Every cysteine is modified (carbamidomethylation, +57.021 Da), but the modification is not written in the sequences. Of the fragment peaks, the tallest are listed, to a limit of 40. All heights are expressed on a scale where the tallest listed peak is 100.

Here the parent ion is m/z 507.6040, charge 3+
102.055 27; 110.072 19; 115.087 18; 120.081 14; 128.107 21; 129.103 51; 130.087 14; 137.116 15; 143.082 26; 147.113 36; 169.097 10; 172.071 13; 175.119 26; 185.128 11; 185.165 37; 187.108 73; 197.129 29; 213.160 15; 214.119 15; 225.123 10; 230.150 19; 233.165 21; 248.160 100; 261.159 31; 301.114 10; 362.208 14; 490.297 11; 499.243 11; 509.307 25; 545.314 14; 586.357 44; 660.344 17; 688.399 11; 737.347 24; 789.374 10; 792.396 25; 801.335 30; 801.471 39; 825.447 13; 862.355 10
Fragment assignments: none
Peptide candidates: no reliable match
Observed mass: 1519.790 Da

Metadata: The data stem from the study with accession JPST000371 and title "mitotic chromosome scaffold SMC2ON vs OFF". Sample organism: Gallus gallus. Conditions of this sample: material: mitotic chromosome scaffold; silac mix: SMC2 on versus SMC2 off. Protease used: trypsin. Analysis was carried out on LTQ Orbitrap Velos.